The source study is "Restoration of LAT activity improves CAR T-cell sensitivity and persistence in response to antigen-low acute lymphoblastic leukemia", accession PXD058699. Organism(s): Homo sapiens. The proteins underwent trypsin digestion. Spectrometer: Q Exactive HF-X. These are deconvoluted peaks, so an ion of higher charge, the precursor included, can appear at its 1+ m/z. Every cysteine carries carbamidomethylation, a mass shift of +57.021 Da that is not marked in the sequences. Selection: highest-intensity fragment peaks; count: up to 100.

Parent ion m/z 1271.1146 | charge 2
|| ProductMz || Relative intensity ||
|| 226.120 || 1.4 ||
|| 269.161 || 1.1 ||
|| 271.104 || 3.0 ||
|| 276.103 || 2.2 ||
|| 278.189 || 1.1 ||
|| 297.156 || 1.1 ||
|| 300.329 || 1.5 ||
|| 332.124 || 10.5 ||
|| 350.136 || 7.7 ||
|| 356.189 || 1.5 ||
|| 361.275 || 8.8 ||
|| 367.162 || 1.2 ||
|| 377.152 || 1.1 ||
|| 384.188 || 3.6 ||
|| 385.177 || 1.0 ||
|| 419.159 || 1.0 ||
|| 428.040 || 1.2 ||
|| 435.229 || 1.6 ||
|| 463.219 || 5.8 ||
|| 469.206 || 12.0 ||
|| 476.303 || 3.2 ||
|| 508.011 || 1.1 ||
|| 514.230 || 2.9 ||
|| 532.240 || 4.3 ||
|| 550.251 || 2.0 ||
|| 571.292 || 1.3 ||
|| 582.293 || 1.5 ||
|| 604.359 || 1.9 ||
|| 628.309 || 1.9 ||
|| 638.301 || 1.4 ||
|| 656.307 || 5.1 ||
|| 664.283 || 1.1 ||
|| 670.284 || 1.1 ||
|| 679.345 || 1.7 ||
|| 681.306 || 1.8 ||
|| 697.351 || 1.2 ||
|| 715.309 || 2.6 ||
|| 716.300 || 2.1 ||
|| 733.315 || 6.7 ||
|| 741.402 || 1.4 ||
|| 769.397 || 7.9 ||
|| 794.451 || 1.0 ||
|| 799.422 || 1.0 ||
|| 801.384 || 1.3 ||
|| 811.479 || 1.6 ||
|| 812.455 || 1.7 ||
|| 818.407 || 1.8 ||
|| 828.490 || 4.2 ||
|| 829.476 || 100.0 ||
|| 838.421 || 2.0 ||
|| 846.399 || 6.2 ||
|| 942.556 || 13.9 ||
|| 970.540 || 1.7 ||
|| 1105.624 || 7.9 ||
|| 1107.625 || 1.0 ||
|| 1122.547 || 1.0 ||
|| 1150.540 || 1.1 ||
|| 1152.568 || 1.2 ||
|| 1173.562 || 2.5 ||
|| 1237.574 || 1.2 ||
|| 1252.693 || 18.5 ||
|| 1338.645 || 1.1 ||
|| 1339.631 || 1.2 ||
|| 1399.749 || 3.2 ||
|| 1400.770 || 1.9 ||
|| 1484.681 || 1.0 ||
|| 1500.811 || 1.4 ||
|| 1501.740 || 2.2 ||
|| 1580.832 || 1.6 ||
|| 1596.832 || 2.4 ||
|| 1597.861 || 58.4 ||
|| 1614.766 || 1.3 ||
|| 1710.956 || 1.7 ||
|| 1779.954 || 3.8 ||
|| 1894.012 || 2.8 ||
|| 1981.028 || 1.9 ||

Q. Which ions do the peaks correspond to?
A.
- int. PQ, 226.12
- b3-H2O, 332.12
- b3, 350.14
- y3, 361.28
- b4, 463.22
- int. PQQD, 469.21
- y4, 476.30
- b5-H2O, 532.24
- b5, 550.25
- int. FFYI, 571.29
- y5, 604.36
- int. PTFFY, 656.31
- int. PQQDPL, 679.35
- b7-H3PO4, 733.32
- int. PTFFYI, 769.40
- y13^2, 799.42
- y7-NH3, 812.46
- y7, 829.48
- b8-H3PO4, 846.40
- y8, 942.56
- y9, 1105.62
- y10, 1252.69
- b12-H3PO4, 1338.65
- y11, 1399.75
- y12, 1500.81
- y13-NH3, 1580.83
- y13, 1597.86
- b14-H3PO4, 1614.77
- y14, 1710.96
- y15-H3PO4, 1779.95
- y16-H3PO4, 1894.01
- y17-H3PO4, 1981.03

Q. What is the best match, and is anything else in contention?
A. DSFISNS[Phospho]LPTFFYIPQQDPLK[Label:2H(4)] [firm]

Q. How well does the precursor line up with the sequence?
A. Theoretical m/z 1271.1162; mass error -1.2 ppm.